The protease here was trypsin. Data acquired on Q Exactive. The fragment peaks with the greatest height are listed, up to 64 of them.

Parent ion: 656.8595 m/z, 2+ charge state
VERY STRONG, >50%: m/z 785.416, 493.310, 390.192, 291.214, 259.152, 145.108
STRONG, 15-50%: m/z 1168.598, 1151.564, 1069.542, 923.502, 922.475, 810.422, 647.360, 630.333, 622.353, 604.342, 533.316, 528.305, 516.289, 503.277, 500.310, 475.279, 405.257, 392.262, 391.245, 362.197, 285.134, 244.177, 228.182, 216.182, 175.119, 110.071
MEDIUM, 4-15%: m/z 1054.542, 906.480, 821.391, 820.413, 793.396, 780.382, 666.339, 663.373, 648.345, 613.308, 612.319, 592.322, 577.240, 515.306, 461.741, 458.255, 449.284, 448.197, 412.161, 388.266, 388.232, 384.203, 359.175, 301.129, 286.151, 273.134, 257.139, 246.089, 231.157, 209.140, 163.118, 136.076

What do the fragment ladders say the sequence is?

Precursor neutral mass is 1311.704 Da (m/z 656.8595, charge state 2+).

For the y series, read from the C-terminus and start from water plus a proton (19.018):
y1 291.214: +272.196 = K(+144.10)
y2 392.262: +101.048 = T
y3 493.310: +101.048 = T
y4 622.353: +129.043 = E
y5 785.416: +163.063 = Y
y6 922.475: +137.059 = H
y7 1069.542: +147.067 = F
Subtract the last y ion from the whole peptide (MH+): 243.17 = V with the terminal +144.10

For the b series, read from the N-terminus and start from a proton (1.007):
b1 244.177: +243.170 = V with the terminal +144.10
b2 391.245: +147.068 = F
b3 528.305: +137.060 = H
b5 820.413: +292.108 = possibly E + Y (order not shown)
From the end of the b ladder to the whole peptide (MH+, less water): 474.29 = an open gap

The peptide that matches is [iTRAQ4plex]-VFHYETTK[iTRAQ4plex], with a calculated mass of 1311.707 Da.

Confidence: firm
Labelled peaks: 291.214 [y1], 392.262 [y2], 493.310 [y3], 622.353 [y4], 785.416 [y5], 922.475 [y6], 461.741 [y6++], 1069.542 [y7], 244.177 [b1], 391.245 [b2], 528.305 [b3], 820.413 [b5], 604.342 [y4-H2O], 384.203 [y5-H2O++], 216.182 [a1], 500.310 [a3], 648.345 [precursor-NH3++], 448.197 [internal-FHY], 577.240 [internal-FHYE], 110.071 [imm(H)], 136.076 [imm(Y)], 145.108 [intact tag]